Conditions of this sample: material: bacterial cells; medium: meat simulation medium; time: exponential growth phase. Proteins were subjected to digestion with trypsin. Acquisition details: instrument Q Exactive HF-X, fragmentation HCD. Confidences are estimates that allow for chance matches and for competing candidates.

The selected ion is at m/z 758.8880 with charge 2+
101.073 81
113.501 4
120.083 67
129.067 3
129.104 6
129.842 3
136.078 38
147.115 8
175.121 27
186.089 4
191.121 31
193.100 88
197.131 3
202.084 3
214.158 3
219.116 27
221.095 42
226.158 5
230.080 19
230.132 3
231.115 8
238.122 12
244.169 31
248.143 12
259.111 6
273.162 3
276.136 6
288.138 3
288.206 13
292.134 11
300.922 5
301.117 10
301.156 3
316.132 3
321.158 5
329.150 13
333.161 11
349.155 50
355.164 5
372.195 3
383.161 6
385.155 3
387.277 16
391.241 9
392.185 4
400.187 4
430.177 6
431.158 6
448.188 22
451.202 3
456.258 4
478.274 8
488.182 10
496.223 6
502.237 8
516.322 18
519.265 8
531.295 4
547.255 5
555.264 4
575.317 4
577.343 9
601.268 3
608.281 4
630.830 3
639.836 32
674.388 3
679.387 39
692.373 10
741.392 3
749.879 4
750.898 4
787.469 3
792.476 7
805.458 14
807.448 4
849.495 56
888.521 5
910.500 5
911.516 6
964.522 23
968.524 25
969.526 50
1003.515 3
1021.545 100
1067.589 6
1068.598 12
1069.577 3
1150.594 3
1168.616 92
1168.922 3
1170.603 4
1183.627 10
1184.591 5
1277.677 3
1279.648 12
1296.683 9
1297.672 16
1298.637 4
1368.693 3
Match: GYQFGDGLYEVIR (very strong, 98%)
Measured neutral mass: 1515.761 Da; Residues whose order the peaks leave open: G1-Y2
Matched peaks: Imm-Q 101.07, Imm-F 120.08, Imm-Y 136.08, y1 175.12, a2 193.10, b2 221.10, internal GDG 230.08, internal QF-CO 248.14, internal QF 276.14, y2 288.21, internal YQ 292.13, a3 321.16, internal QFG 333.16, b3 349.16, y3 387.28, internal YEV 392.19, internal QFGD 448.19, b4 496.22, y4 516.32, y11-H2O 2+ 639.84, y5 679.39, prec-H2O 2+ 749.88, y6 792.48, y7 849.50, y8 964.52, y9 1021.55, y10 1168.62, y11-NH3 1279.65, y11 1296.68